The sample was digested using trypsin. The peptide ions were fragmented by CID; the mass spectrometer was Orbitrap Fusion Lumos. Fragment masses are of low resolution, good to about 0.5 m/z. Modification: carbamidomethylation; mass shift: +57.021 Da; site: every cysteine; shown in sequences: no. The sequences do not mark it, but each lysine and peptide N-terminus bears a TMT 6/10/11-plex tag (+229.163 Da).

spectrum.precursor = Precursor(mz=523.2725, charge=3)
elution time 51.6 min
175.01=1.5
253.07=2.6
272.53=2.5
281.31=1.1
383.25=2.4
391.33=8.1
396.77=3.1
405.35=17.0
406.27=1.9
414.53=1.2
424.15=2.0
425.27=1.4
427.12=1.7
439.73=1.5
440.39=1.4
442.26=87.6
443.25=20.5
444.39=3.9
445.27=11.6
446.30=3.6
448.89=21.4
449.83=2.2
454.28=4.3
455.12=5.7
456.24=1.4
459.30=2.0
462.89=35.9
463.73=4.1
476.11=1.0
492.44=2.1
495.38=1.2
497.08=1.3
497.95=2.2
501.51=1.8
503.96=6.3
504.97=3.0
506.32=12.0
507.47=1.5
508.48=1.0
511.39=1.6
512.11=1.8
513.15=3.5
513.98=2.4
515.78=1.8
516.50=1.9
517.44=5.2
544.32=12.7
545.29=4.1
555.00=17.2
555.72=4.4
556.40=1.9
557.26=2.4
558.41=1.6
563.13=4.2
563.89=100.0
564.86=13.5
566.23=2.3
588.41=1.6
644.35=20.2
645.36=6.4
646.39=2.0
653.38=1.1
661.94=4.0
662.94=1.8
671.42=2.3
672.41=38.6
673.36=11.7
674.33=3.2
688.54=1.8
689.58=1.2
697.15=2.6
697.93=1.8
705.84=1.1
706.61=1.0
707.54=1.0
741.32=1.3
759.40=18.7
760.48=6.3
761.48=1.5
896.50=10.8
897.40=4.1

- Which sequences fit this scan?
  SQVQHDSDPVAR (confidence 0.99)

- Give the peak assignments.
  - 405.35: b5 2+
- 442.26: y4
- 443.25: y4 iso1
- 445.27: b2
- 446.30: b2 iso1
- 448.89: y8 2+
- 462.89: b6 2+
- 506.32: b7 2+
- 544.32: b3
- 545.29: b3 iso1
- 555.00: b8-H2O 2+
- 557.26: y5
- 563.89: b8 2+
- 644.35: y6
- 645.36: y6 iso1
- 661.94: b10 2+
- 672.41: b4
- 673.36: b4 iso1
- 759.40: y7
- 760.48: y7 iso1
- 896.50: y8
- 897.40: y8 iso1

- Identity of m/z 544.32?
  m/z 544.32: b3, the first 3 residues (SQV), charge 1+.

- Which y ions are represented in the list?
  y4, y5, y6, y7 and y8.